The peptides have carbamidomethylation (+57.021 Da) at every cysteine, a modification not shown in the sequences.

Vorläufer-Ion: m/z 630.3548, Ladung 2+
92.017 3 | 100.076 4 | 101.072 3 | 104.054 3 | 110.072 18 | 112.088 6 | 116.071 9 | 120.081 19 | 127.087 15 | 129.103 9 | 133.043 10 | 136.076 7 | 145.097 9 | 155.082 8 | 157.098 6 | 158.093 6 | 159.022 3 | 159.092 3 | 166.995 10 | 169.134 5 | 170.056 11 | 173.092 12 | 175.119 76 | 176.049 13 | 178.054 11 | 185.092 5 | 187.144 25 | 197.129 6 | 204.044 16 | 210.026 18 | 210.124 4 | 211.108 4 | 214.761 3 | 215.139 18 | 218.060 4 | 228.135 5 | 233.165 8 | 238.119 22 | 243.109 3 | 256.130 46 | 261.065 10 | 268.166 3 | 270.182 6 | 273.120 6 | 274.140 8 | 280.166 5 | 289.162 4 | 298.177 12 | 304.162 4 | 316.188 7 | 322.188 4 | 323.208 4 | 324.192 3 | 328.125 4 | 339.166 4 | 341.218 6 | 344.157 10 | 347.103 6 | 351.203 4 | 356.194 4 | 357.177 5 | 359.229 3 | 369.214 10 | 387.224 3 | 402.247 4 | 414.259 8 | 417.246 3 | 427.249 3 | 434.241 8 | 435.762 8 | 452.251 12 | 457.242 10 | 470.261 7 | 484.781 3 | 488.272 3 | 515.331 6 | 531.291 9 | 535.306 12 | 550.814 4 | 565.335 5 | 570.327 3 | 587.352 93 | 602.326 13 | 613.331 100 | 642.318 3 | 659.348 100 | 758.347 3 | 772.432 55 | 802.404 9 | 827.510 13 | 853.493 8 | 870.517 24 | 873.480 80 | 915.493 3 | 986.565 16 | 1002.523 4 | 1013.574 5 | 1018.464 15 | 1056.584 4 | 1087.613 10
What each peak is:
ion	m/z
y1	175.119
y2	304.162
y3	417.246
y4	531.291
y5	602.326
y6	659.348
y7	772.432
y8	873.480
y9	986.565
y10	1087.613
b2	173.092
b3	274.140
b4	387.224
b5	488.272
y1-NH3	158.093
y6-NH3	642.318
y9-H2O++	484.781
y10-H2O++	535.306
b2-H2O	155.082
b3-H2O	256.130
b4-H2O	369.214
b5-H2O	470.261
a2	145.097
a4	359.229
internal GAN	243.109
internal TTL-H2O	298.177
internal TTL	316.188
internal NLE-H2O	339.166
internal LGAN	356.194
internal NLE	357.177
Imm-R-NH3	112.088
Candidates:
1. ATTLTLGANLER (prob. 99%)
PTMs: none
Theoretical neutral mass: 1258.6881 Da
Precursor mass error: +5.5 ppm
Explained intensity: 43%
Species: Candidatus Nitrospira

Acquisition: The biological material was derived from Candidatus Nitrospira inopinata. The proteins had been digested by trypsin. Which instrument and fragmentation? Q Exactive HF and HCD.